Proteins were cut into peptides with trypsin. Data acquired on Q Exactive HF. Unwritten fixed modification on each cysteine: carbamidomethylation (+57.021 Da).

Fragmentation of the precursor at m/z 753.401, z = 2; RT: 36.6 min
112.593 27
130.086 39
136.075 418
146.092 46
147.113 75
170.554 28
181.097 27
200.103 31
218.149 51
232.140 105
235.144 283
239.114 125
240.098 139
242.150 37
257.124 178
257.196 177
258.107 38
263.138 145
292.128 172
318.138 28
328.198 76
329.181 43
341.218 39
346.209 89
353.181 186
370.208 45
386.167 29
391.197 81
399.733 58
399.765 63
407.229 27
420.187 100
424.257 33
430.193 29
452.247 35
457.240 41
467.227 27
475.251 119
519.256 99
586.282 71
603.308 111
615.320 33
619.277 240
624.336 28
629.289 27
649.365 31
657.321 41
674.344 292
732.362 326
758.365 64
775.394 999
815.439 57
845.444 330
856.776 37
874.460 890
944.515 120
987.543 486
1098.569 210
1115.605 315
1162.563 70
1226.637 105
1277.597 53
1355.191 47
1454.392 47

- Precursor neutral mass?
  That works out to 1504.787 Da: (m/z − 1.00728) × 2.

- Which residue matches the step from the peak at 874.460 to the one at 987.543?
  Taking the difference yields 113.083, in agreement with leucine or isoleucine (L/I), residue mass 113.084.

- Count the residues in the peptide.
  It contains 13 residues.

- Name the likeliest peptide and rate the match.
  VYQQLVTAQEQAK
Certainty: almost certain, 99%

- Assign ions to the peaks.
  147.113 y1+ | 218.149 y2+ | 346.209 y3+ | 475.251 y4+ | 603.308 y5+ | 674.344 y6+ | 775.394 y7+ | 874.460 y8+ | 987.543 y9+ | 1115.605 y10+ | 263.138 b2+ | 391.197 b3+ | 519.256 b4+ | 130.086 y1-NH3+ | 328.198 y3-H2O+ | 329.181 y3-NH3+ | 457.240 y4-H2O+ | 586.282 y5-NH3+ | 657.321 y6-NH3+ | 758.365 y7-NH3+ | 1098.569 y10-NH3+ | 1226.637 y11-NH3+ | 235.144 a2+ | 200.103 int. AQ | 240.098 int. QE-H2O | 242.150 int. QL | 257.124 int. QQ | 258.107 int. QE | 292.128 int. YQ | 341.218 int. QLV | 370.208 int. QQL | 386.167 int. QEQ | 420.187 int. YQQ | 430.193 int. TAQE | 136.075 imm(Y)

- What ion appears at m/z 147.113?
  The peak at m/z 147.113 is assigned to y1+, which represents the last residue (K), charge 1+.